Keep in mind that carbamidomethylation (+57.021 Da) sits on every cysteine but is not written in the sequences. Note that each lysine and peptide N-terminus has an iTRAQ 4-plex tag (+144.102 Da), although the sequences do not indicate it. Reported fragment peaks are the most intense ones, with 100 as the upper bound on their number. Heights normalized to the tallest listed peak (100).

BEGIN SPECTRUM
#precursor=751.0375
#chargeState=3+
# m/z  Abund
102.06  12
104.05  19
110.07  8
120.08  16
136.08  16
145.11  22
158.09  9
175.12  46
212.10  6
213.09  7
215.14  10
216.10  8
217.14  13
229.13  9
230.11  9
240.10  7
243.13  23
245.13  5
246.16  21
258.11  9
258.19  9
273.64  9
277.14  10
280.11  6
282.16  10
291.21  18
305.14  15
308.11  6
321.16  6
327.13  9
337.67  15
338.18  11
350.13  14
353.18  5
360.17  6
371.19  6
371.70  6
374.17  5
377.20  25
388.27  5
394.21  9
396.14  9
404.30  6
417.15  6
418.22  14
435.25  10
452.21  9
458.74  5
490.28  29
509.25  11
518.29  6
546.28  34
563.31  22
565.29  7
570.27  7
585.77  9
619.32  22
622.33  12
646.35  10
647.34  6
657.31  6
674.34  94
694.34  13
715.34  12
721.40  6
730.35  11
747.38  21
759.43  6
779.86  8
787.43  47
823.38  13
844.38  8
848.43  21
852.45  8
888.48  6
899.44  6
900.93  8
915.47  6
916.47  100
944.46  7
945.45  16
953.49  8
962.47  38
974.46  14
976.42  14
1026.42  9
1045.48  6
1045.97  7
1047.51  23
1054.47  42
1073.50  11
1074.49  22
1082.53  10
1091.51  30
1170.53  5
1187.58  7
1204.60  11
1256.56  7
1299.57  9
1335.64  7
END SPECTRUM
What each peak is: 175.12 is y1, 246.16 is y2, 377.20 is y3, 490.28 is y4, 619.32 is y5, 747.38 is y6, 848.43 is y7, 962.47 is y8, 1091.51 is y9, 1204.60 is y10, 1335.64 is y11, 258.19 is b1, 418.22 is b2, 546.28 is b3, 674.34 is b4, 787.43 is b5, 916.47 is b6, 1047.51 is b7, 158.09 is y1-NH3, 229.13 is y2-NH3, 360.17 is y3-NH3, 730.35 is y6-NH3, 944.46 is y8-H2O, 945.45 is y8-NH3, 1073.50 is y9-H2O, 1074.49 is y9-NH3, 1187.58 is y10-NH3, 657.31 is b4-NH3, 899.44 is b6-NH3, 518.29 is a3, 646.35 is a4, 759.43 is a5, 888.48 is a6, 212.10 is TQ-H2O internal, 215.14 is LE-CO internal, 216.10 is NT internal, 217.14 is ML-CO internal, 230.11 is TQ internal, 240.10 is QE-H2O internal, 243.13 is LE internal, 245.13 is ML internal, 258.11 is QE internal, 353.18 is QLE-H2O internal, 371.19 is QLE internal, 374.17 is LEM internal, 417.15 is CQQ internal, 102.06 is E immonium, 104.05 is M immonium, 145.11 is whole tag
Candidates, best first:
#1 LCQQLEMLENTQEIMAR - 0.99
Mods: only the fixed ones
Monoisotopic mass: 2250.0928 Da
Mass error: -1.0 ppm
Intensity explained: 63%
Bond coverage: 16 of 16
Source protein: Cilia- and flagella-associated protein 157 (Cfap157, Q0VFX2)
Position in protein: 264-280
Protein's organism: Mus musculus
Observed mass: 2250.091 Da
Stretches of unproven order: none

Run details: Species sampled: Mus musculus. The sample: material: sperm; itraq mix: Cmtm4 knockout and wild type. Digestion was done with trypsin. Source instrument: Q Exactive.